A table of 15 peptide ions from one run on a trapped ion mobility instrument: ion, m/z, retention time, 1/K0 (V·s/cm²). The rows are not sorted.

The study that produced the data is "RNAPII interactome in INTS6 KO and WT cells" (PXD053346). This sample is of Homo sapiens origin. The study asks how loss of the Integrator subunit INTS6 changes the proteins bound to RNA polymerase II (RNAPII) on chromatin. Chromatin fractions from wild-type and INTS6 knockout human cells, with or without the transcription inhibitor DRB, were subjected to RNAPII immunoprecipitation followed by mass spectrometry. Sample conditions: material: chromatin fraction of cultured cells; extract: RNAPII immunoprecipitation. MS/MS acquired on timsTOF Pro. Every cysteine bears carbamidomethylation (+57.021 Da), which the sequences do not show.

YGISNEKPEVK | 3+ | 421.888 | 11.6 min | 0.757
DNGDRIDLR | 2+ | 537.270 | 12.7 min | 0.831
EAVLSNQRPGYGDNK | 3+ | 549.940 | 11.4 min | 0.774
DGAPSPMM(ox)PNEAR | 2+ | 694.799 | 15.3 min | 0.939
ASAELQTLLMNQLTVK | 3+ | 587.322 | 39.0 min | 0.829
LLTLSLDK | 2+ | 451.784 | 23.3 min | 0.806
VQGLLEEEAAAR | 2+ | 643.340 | 20.3 min | 0.932
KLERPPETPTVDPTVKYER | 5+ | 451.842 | 15.6 min | 0.801
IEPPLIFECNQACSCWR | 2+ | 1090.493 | 35.1 min | 1.147
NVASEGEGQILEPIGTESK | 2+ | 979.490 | 24.3 min | 1.105
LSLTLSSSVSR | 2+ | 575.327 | 24.5 min | 0.886
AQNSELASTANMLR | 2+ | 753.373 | 23.0 min | 0.995
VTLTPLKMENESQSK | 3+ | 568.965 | 19.5 min | 0.790
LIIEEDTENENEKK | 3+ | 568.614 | 13.9 min | 0.806
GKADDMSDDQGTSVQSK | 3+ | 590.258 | 7.3 min | 0.765